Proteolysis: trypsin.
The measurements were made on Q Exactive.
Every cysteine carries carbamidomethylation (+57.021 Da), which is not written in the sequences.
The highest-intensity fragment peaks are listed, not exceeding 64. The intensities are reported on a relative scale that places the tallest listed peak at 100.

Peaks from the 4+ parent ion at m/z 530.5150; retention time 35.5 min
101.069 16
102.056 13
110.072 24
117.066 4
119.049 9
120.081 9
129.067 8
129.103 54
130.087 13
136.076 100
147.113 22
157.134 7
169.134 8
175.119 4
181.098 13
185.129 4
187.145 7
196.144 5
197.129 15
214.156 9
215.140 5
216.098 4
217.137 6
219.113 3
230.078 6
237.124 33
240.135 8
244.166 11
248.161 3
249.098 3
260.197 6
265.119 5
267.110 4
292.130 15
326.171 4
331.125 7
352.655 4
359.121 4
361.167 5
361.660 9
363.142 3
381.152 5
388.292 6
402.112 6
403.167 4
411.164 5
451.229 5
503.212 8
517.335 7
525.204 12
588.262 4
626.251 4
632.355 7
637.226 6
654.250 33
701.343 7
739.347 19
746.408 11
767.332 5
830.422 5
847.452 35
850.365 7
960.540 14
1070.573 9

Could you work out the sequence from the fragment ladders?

The precursor, m/z 530.5150 with charge state 4+, has neutral mass 2118.031 Da.

Stepping through the y ions from the C-terminus, beginning from water plus a proton (19.018):
y1 147.113: +128.095 = K
y2 260.197: +113.084 = L/I
y3 388.292: +128.095 = K
y4 517.335: +129.043 = E
y5 632.355: +115.020 = D
y6 746.408: +114.053 = N
y7 847.452: +101.044 = T
y8 960.540: +113.088 = L/I
Last y ion to whole peptide (MH+): 1158.50 = unidentified residues

b-ion series, N-terminus onward, starting at 1.007 (a proton):
b 411.164: +410.157 = unidentified residues
b 525.204: +114.040 = N
b 654.250: +129.046 = E
b 767.332: +113.082 = L/I

Across the two ladders, b 767.332 to the complement of y 960.540: 392.17 = unidentified residues

What the steps support is [410.157 Da]NEL[392.17 Da]LTNDEKLK; they leave the rest open. Leu and Ile weigh the same, so both are written L.

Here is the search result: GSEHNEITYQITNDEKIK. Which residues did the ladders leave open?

410.157: GSEH, 410.155 by calculation
392.17: TYQ, 392.170 by calculation
Its calculated mass is 2118.023 Da, and the precursor gives 2118.031.

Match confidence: very strong, 99%
Matched peaks:
* 102.06 = imm. E
* 110.07 = imm. H
* 117.07 = a2
* 129.10 = y1-H2O
* 130.09 = y1-NH3
* 136.08 = imm. Y
* 147.11 = y1
* 187.15 = int(IT-CO)
* 197.13 = int(IT-H2O)
* 215.14 = int(IT)
* 216.10 = int(TN)
* 230.08 = int(ND)
* 237.12 = int(TY-CO)
* 249.10 = int(EH-H2O)
* 260.20 = y2
* 265.12 = int(TY)
* 267.11 = int(EH)
* 292.13 = int(YQ)
* 331.13 = int(TND)
* 359.12 = int(NDE)
* 363.14 = int(EHN-H2O)
* 381.15 = int(EHN)
* 388.29 = y3
* 411.16 = b4
* 517.34 = y4
* 525.20 = b5
* 626.25 = a6
* 632.36 = y5
* 637.23 = b6-NH3
* 654.25 = b6
* 746.41 = y6
* 767.33 = b7
* 830.42 = y7-NH3
* 847.45 = y7
* 850.37 = b8-H2O
* 960.54 = y8
* 1070.57 = y9-H2O